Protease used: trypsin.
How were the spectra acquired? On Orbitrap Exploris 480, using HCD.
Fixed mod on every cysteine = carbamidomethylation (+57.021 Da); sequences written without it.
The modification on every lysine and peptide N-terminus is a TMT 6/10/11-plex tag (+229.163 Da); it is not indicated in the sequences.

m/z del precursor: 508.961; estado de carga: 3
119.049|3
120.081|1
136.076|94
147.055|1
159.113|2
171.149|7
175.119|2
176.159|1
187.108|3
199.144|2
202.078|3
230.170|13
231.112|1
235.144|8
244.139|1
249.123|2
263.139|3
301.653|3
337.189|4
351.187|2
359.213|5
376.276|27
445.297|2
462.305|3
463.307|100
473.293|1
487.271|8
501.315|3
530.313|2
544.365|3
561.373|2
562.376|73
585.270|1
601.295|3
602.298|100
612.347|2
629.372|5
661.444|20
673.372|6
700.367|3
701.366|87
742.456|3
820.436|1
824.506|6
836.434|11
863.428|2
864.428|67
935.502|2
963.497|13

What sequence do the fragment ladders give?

With m/z 508.961 and charge 3+, the precursor has a neutral mass of 1523.861 Da.

The y series is read from the C-terminus and starts from water plus a proton (19.018):
y1 376.276: +357.258 = K(+229.16)
y2 463.307: +87.031 = S
y3 562.376: +99.069 = V
y4 661.444: +99.068 = V
y5 824.506: +163.062 = Y
Last y ion to whole peptide (MH+): 700.36 = a gap that this step does not resolve

Stepping through the b ions from the N-terminus, beginning from a proton (1.007):
b1 359.213: +358.206 = E with the terminal +229.16
b2 487.271: +128.058 = Q
b3 602.298: +115.027 = D
b4 701.366: +99.068 = V
b5 864.428: +163.062 = Y
b6 963.497: +99.069 = V
The last b ion falls 543.36 short of MH+ minus water, which corresponds to a gap that this step does not resolve

Spectrum assigned to EQDVYVVSK (calc. 1523.860 Da).

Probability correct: 0.99
Interpreted peaks:
463.307: y2
602.298: b3
136.076: immonium Y
701.366: b4
562.376: y3
864.428: b5
376.276: y1
661.444: y4
963.497: b6
230.170: intact tag
836.434: a5
235.144: internal-VY-CO
487.271: b2
171.149: internal-VV-CO
824.506: y5
673.372: a4
359.213: b1
263.139: internal-VY
187.108: internal-VS
544.365: y3-H2O
199.144: internal-VV
935.502: a6
445.297: y2-H2O
159.113: internal-VS-CO
585.270: b3-NH3